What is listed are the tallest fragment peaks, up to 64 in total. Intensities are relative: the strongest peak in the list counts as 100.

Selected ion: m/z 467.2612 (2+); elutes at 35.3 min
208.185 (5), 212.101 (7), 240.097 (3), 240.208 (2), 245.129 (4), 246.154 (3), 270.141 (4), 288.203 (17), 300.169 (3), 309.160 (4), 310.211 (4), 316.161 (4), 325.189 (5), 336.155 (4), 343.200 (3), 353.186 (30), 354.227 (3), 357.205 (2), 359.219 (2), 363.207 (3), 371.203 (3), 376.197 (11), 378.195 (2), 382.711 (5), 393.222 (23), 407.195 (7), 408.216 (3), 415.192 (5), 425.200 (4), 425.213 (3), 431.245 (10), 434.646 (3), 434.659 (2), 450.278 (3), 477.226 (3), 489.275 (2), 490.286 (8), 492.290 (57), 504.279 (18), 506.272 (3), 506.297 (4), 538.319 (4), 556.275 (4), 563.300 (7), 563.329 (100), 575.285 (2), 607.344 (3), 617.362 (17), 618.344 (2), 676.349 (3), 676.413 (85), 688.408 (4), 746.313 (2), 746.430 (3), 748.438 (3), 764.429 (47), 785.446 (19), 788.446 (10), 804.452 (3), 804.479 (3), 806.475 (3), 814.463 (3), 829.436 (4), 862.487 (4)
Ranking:
1) EQLAVFAR [99%]
Modified residues: none
Monoisotopic mass: 932.5080 Da
Precursor mass error: -0.1 ppm
Bond coverage: 6 of 7
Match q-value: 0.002
Precursor neutral mass: 932.508 Da
Fragment ions:
208.185 5 unassigned
212.101 7 unassigned
240.097 3 b2-H2O
240.208 2 unassigned
245.129 4 unassigned
246.154 3 y2
270.141 4 unassigned
288.203 17 unassigned
300.169 3 unassigned
309.160 4 unassigned
310.211 4 unassigned
316.161 4 unassigned
325.189 5 unassigned
336.155 4 unassigned
343.200 3 a3
353.186 30 b3-H2O
354.227 3 unassigned
357.205 2 unassigned
359.219 2 unassigned
363.207 3 unassigned
371.203 3 unassigned
376.197 11 y3-NH3
378.195 2 unassigned
382.711 5 unassigned
393.222 23 y3
407.195 7 unassigned
408.216 3 unassigned
415.192 5 unassigned
425.200 4 b4-NH3
425.213 3 unassigned
431.245 10 unassigned
434.646 3 unassigned
434.659 2 unassigned
450.278 3 unassigned
477.226 3 unassigned
489.275 2 unassigned
490.286 8 unassigned
492.290 57 y4
504.279 18 unassigned
506.272 3 unassigned
506.297 4 unassigned
538.319 4 unassigned
556.275 4 unassigned
563.300 7 unassigned
563.329 100 y5
575.285 2 unassigned
607.344 3 unassigned
617.362 17 unassigned
618.344 2 unassigned
676.349 3 unassigned
676.413 85 y6
688.408 4 unassigned
746.313 2 unassigned
746.430 3 unassigned
748.438 3 unassigned
764.429 47 unassigned
785.446 19 unassigned
788.446 10 unassigned
804.452 3 unassigned
804.479 3 y7
806.475 3 unassigned
814.463 3 unassigned
829.436 4 unassigned
862.487 4 unassigned

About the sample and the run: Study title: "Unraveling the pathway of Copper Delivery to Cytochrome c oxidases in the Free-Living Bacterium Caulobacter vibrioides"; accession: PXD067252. Sample species: Caulobacter vibrioides NA1000. Sample details: strain: NA1000; material: whole cells. Digestion was done with trypsin. Data were collected on timsTOF Pro.